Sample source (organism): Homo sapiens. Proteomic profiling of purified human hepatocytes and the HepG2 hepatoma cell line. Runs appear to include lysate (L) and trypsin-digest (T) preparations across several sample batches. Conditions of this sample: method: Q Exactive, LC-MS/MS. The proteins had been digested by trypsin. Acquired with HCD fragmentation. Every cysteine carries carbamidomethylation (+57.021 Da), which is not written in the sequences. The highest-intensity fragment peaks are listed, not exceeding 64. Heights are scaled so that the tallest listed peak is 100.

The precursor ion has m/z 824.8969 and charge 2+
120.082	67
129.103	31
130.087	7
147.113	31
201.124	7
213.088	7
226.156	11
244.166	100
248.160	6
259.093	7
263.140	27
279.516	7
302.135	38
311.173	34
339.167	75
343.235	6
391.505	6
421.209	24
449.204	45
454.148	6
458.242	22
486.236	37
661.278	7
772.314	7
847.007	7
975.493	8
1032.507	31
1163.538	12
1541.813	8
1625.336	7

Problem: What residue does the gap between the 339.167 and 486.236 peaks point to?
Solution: A difference of 147.069 is observed; it matches phenylalanine (F), residue mass 147.068.

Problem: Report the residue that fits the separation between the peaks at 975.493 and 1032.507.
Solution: That is a gap of 57.014, so it matches glycine (G) (residue mass 57.021).

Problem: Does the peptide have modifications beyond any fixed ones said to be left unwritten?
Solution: Affirmative: cyclisation to pyroglutamate on the N-terminus.

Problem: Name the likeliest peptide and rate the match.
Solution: [Gln->pyro-Glu]-QNLFMGENQFNVPK
Posterior probability: 0.99

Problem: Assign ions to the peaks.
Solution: F immonium 120.082; y1-H2O 129.103; y1-NH3 130.087; y1 147.113; y2-H2O 226.156; y2 244.166; a3 311.173; b3 339.167; y3 343.235; a4 458.242; b4 486.236; y8 975.493; y9 1032.507

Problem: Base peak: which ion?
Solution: m/z 244.166 is identified as y2, representing the last 2 residues (PK), charge 1+.

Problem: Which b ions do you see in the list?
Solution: b3 and b4.

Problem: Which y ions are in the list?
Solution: y1, y2, y3, y8 and y9.